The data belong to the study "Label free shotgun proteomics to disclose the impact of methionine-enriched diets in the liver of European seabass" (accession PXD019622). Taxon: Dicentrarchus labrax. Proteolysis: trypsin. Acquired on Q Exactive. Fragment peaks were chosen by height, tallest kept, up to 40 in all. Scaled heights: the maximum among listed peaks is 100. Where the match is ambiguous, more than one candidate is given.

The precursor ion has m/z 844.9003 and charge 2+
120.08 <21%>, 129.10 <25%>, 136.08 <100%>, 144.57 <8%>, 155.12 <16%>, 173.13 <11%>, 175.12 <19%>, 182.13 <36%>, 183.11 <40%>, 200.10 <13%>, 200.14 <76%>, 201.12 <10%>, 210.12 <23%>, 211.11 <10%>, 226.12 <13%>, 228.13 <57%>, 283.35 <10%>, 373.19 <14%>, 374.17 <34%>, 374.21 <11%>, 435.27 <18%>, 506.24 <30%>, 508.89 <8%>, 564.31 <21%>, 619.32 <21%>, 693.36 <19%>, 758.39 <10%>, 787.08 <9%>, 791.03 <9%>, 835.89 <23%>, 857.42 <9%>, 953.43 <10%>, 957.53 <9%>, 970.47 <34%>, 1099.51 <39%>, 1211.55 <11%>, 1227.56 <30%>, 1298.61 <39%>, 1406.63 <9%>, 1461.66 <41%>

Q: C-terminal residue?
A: R, that is, arginine.

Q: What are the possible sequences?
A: QVYAQENYEEFLR
P(correct): 0.99
Alternatives: -

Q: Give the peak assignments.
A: 120.08 F immonium, 136.08 Y immonium, 175.12 y1, 200.10 internal AQ, 200.14 a2, 210.12 b2-H2O, 211.11 b2-NH3, 228.13 b2, 373.19 b3-H2O, 374.17 b3-NH3, 435.27 y3, 564.31 y4, 693.36 y5, 835.89 precursor-H2O²⁺, 953.43 y7-NH3, 970.47 y7, 1099.51 y8, 1227.56 y9, 1298.61 y10, 1461.66 y11